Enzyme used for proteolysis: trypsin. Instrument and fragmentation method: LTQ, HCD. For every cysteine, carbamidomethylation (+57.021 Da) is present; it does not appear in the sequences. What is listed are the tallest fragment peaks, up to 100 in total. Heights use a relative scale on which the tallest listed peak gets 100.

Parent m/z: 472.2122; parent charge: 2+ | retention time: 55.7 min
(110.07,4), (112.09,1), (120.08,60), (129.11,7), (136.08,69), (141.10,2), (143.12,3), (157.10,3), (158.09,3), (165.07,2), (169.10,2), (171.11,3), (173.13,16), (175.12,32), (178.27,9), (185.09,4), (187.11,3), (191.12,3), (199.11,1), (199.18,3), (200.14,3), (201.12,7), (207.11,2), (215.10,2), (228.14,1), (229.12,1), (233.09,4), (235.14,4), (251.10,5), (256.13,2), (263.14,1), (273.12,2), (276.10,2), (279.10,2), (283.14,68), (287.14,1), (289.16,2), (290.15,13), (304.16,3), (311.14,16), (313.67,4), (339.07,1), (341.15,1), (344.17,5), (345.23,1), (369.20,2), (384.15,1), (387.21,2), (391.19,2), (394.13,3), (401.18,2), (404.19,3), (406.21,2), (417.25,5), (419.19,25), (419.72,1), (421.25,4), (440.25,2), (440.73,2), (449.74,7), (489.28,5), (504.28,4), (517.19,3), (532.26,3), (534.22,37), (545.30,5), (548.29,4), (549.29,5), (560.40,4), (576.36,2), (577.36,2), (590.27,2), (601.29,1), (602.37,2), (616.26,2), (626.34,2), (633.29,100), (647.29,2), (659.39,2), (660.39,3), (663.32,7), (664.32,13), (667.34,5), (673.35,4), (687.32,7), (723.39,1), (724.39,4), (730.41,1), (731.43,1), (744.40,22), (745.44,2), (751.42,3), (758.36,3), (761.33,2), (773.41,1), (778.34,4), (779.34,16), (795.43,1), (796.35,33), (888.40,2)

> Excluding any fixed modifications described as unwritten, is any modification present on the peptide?
Negative.

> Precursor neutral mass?
A neutral mass of 942.410 Da follows from (m/z − 1.00728) × 2.

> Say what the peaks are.
y(1) 175.12, y(2) 290.15, y(3) 419.19, y(4) 534.22, y(5) 633.29, y(6) 796.35, b(2) 311.14, y(1)-NH3 158.09, y(2)-NH3 273.12, y(3)-H2O 401.18, y(4)-NH3 517.19, y(5)-NH3 616.26, y(6)-H2O 778.34, a(2) 283.14, VD-CO internal 187.11, VD internal 215.10, YV-CO internal 235.14, YV internal 263.14, Imm-R-NH3 112.09, Imm-F 120.08, Imm-Y 136.08

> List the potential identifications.
FYVDEDR
Match confidence: very high
Probable co-eluting peptide: YDDMIER (2+, m/z 471.21): b(2) 279.10, y(2) 304.16, b(3) 394.13, y(3) 417.25, y(4) 548.29, y(5) 663.32